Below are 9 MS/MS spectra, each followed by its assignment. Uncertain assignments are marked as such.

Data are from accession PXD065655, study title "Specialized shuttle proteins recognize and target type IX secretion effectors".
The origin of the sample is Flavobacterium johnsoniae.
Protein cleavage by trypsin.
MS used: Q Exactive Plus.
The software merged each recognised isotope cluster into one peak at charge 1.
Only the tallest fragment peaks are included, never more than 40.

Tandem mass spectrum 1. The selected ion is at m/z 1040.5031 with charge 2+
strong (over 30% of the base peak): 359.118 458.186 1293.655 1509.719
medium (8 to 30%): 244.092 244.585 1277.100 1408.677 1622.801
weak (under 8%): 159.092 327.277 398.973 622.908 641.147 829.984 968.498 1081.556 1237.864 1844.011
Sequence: NEDVITDPDINLQSFFGR
Estimated probability: 90%
What each peak is:
1293.655	y_11+
1509.719	y_13+
359.118	b_3+
458.186	b_4+
244.092	b_2+
1408.677	y_12+
1622.801	y_14+
968.498	y_8+

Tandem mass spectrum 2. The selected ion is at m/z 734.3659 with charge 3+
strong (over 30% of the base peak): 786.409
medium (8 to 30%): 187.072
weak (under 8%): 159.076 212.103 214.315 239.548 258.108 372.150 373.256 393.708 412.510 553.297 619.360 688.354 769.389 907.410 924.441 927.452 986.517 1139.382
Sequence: DAANPIDNLYQTVPSNDVVR
Estimated probability: 90%
What each peak is:
786.409	y_7+
187.072	b_2+
212.103	int NP
393.708	y_7++
986.517	y_9+
258.108	b_3+
924.441	b_9+
372.150	b_4+
159.076	a_2+
553.297	int PIDNL
373.256	y_3+
907.410	b_9-NH3+
769.389	y_7-NH3+

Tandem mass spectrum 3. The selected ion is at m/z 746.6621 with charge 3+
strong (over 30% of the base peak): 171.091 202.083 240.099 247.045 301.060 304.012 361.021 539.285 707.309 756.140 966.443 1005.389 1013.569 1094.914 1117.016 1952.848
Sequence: VPNIDPESNYSNSNAQGM[Oxidation]ER
Estimated probability: 60%
What each peak is:
966.443	b_9+
707.309	y_6+
1005.389	y_9-NH3+
539.285	b_5+

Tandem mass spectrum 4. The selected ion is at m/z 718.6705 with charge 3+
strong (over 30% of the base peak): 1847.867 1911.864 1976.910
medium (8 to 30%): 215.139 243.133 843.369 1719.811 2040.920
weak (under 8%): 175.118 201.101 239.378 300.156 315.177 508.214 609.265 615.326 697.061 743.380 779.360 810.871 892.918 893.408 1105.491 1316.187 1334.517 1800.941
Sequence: IEGAVFRPDYYSFTEGM[Oxidation]R
Estimated probability: 90%
What each peak is:
1847.867	y_16-CH4SO+
1911.864	y_16+
1976.910	y_17-CH4SO+
2040.920	y_17+
215.139	a_2+
243.133	b_2+
1719.811	y_14-CH4SO+
843.369	y_7+
300.156	b_3+
609.265	y_5+
1105.491	y_9-CH4SO+
175.118	y_1+
508.214	y_4+
315.177	y_3-CH4SO+

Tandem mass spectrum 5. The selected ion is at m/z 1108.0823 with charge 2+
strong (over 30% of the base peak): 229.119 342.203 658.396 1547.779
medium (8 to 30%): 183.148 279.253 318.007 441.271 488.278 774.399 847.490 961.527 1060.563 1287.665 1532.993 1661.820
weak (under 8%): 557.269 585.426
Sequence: DLLVLNPYGESENIGINLNK
Estimated probability: 90%
What each peak is:
1547.779	y_14+
342.203	b_3+
229.119	b_2+
658.396	y_6+
441.271	b_4+
1661.820	y_15+
774.399	y_14++
488.278	y_4+
1287.665	y_12+

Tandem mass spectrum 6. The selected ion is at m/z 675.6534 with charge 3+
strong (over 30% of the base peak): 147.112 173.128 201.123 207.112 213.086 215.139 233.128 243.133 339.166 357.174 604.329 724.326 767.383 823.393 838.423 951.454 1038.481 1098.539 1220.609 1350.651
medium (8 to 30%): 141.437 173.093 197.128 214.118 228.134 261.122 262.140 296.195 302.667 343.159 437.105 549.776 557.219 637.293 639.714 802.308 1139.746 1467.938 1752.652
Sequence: EINVSGDPDPYAYPASTTK
Estimated probability: 90%
What each peak is:
215.139	a_2+
604.329	y_6+
243.133	b_2+
339.166	b_3-H2O+
213.086	int DP
838.423	y_8+
1098.539	y_10+
147.112	y_1+
767.383	y_7+
357.174	b_3+
233.128	int PY-CO
549.776	y_10++
261.122	int PY
228.134	int IN
214.118	int NV
302.667	y_6++

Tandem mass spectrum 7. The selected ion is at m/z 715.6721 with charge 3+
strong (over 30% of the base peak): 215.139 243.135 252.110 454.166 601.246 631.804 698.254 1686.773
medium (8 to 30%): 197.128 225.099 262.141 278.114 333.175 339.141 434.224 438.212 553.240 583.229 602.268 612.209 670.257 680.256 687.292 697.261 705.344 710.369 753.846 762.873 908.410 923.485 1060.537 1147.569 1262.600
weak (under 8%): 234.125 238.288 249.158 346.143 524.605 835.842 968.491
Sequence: DLTEAM[Oxidation]GINSSSLYNTIGDK
Estimated probability: 60%
What each peak is:
1686.773	y_16+
262.141	y_2+
923.485	y_8+
908.410	y_17++

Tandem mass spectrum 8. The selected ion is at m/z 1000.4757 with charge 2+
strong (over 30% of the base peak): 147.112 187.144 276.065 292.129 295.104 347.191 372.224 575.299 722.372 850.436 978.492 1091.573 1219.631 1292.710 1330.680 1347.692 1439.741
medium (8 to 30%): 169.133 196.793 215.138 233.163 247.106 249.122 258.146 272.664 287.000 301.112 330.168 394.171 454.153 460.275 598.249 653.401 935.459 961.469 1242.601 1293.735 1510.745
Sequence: TIDC[Carbamidomethyl]YQQLQQFDIAEK
Estimated probability: 99%
What each peak is:
187.144	a_2+
347.191	y_3+
1091.573	y_9+
978.492	y_8+
276.065	int DC[Carbamidomethyl]
722.372	y_6+
575.299	y_5+
850.436	y_7+
292.129	int YQ
1219.631	y_10+
1330.680	y_11-NH3+
1347.692	y_11+
147.112	y_1+
1510.745	y_12+
215.138	b_2+
460.275	y_4+
330.168	b_3+
961.469	y_8-NH3+
258.146	y_2-H2O+

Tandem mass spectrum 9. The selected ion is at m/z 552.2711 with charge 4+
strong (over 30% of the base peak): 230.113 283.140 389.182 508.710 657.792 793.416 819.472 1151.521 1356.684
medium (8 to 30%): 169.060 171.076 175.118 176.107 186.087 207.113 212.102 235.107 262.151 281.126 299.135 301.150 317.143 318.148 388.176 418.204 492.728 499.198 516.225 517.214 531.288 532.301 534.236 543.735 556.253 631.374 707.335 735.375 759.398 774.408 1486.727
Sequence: RDVEHANTNNYVYVIGADR
Estimated probability: 90%
What each peak is:
1151.521	b_10+
657.792	b_11++
793.416	y_7+
418.204	y_4+
175.118	y_1+
531.288	y_5+
707.335	b_12++